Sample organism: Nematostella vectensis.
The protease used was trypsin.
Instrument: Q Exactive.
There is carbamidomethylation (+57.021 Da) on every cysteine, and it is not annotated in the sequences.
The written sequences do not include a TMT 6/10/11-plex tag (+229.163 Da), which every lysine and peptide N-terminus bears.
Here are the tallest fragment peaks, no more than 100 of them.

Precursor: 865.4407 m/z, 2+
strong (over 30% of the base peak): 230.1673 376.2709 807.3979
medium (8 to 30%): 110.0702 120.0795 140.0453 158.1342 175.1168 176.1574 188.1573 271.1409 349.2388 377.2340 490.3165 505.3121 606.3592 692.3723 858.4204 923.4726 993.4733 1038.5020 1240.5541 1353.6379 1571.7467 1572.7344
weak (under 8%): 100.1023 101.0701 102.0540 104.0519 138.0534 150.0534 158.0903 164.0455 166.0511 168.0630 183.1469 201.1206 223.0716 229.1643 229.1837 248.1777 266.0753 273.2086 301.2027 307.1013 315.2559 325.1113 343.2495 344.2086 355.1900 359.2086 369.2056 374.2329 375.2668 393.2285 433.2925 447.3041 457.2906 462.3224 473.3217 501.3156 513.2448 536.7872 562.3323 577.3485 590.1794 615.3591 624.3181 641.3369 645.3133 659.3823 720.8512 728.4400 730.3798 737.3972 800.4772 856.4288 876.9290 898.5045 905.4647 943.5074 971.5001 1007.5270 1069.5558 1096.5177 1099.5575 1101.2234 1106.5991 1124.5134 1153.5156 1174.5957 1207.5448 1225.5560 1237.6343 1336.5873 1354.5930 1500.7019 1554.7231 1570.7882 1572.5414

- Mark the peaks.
  376.27 y1; 505.31 y2; 606.36 y3; 737.40 y4; 923.47 y5; 1038.50 y6; 1153.52 y7; 1240.55 y8; 1353.64 y9; 377.23 b1; 490.32 b2; 577.35 b3; 692.37 b4; 807.40 b5; 993.47 b6; 1124.51 b7; 1225.56 b8; 1354.59 b9; 905.46 y5-H2O; 1207.54 b8-H2O; 1336.59 b9-H2O; 349.24 a1; 462.32 a2; 1096.52 a7; 856.43 parent-H2O++; 102.05 immonium E; 104.05 immonium M; 120.08 immonium F; 230.17 tag ion

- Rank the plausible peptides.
  FLSDDWMTEK (0.99)

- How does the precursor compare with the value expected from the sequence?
  Error -7.5 ppm vs. calculated m/z 865.4472.

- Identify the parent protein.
  Cystathionine beta-synthase (NEMVEDRAFT_v1g204029, A7RYI9), residues 367 to 376.

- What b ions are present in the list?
  b1, b2, b3, b4, b5, b6, b7, b8 and b9.